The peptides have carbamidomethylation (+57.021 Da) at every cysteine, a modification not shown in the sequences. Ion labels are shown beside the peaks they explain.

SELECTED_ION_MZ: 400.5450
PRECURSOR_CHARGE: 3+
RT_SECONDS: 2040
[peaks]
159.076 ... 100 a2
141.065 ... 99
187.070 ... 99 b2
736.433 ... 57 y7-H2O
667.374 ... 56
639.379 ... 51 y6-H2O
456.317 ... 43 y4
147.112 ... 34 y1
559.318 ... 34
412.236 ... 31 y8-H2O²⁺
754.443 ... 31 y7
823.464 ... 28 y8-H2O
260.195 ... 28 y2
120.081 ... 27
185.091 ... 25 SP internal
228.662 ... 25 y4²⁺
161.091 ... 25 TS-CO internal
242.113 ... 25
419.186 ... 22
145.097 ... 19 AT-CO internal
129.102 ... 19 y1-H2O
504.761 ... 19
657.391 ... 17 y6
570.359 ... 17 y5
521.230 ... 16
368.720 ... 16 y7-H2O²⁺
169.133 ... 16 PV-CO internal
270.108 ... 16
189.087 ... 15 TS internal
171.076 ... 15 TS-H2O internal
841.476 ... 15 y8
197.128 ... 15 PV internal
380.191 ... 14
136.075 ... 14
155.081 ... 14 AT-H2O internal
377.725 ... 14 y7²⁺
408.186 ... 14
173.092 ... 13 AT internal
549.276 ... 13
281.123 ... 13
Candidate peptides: {"ADATSPSNPVLK": 0.99}
Chemical formula: C51H86N14O19
Backbone bonds with an ion: 8 of 11
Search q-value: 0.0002
Protein: Uncharacterized protein (NVIE_016740, A0A060HS03)
Residues: 1089-1100
Organism: Nitrososphaera viennensis
Observed mass: 1198.613 Da

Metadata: Organism of origin: Nitrososphaera viennensis EN76. The sample: strain: EN76; material: membrane protein complex (ammonia monooxygenase band); treatment: DSSO cross-linking; medium: freshwater medium with ammonium chloride and pyruvate, continuous culture; extract: DDM membrane extract, BN-PAGE band 7. Digestion was done with trypsin. The fragmentation method was HCD, and the measurements were made on Q Exactive HF.